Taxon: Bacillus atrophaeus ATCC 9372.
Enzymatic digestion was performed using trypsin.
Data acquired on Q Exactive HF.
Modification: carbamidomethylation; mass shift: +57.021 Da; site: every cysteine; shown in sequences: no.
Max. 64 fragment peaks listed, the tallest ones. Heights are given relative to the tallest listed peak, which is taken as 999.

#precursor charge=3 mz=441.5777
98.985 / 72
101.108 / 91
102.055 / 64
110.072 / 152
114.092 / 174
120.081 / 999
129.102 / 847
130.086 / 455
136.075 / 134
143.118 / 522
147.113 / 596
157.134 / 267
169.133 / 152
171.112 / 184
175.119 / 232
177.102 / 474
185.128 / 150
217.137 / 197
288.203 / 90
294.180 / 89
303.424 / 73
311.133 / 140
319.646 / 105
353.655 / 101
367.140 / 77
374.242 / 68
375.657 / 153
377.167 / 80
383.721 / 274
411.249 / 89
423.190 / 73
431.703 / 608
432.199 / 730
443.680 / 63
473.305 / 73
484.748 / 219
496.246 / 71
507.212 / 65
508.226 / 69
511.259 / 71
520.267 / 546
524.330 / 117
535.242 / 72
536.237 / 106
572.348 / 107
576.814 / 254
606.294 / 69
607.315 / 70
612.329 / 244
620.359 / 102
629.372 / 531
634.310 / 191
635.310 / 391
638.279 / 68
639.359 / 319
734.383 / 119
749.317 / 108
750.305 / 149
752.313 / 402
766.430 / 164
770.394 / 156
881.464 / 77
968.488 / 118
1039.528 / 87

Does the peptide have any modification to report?
No.

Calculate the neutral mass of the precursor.
1321.711 Da = 3 × (m/z − 1.00728).

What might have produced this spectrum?
VAIASDHGGVQIR, probability 99%

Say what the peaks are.
520.267 y10²⁺, 629.372 y6, 143.118 a2, 383.721 y7²⁺, 576.814 y11²⁺, 612.329 y12²⁺, 175.119 y1, 484.748 y9²⁺, 171.112 b2, 766.430 y7, 110.072 immonium H, 968.488 y9, 572.348 y5, 288.203 y2, 1039.528 y10, 881.464 y8, 511.259 y10-H2O²⁺

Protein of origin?
Ribose-5-phosphate isomerase B (BATR1942_16420, A0ABM5M268), residues 3 to 15.

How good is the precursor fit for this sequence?
The m/z calculates to 441.5774, so the error is +0.8 ppm.